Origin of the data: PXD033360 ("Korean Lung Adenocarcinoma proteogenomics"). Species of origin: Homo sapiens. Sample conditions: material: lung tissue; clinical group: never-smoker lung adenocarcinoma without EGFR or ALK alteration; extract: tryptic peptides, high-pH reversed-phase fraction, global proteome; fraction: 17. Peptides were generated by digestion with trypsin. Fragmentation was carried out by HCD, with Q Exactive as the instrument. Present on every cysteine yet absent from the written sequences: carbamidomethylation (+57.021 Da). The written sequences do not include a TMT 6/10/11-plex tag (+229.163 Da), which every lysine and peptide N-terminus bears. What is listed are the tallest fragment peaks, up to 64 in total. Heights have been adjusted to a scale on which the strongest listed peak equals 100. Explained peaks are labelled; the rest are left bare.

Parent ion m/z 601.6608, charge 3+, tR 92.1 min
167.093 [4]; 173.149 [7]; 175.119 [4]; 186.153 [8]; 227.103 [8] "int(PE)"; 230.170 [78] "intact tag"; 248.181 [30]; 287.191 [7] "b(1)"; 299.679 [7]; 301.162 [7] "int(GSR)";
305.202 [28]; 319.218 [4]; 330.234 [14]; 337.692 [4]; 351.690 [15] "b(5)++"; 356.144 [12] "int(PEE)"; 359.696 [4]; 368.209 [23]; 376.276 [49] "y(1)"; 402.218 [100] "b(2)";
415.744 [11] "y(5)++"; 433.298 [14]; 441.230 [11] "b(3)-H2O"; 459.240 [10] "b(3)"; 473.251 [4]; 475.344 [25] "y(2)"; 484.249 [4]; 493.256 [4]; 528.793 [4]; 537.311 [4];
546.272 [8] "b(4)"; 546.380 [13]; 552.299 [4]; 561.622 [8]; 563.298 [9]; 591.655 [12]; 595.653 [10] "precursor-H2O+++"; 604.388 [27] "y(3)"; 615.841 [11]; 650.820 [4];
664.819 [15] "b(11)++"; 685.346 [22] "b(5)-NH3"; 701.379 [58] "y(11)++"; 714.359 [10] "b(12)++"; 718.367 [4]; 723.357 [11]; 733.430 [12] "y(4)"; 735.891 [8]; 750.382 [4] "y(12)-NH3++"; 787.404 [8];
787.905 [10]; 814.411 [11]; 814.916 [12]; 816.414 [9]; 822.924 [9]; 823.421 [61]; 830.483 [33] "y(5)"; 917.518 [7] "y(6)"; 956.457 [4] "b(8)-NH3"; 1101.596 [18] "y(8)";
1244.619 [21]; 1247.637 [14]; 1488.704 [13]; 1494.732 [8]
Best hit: GN(+0.98)GSRPSSPEEVK [99%]
Mods: deamidation on N2
Calculated mass: 1801.9576 Da
Precursor mass error: +1.7 ppm
Explained intensity: 56%
Bond coverage: 11 of 12
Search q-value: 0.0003
Protein: Collagen alpha-1(XIV) chain (COL14A1, Q05707)
Precursor neutral mass: 1801.961 Da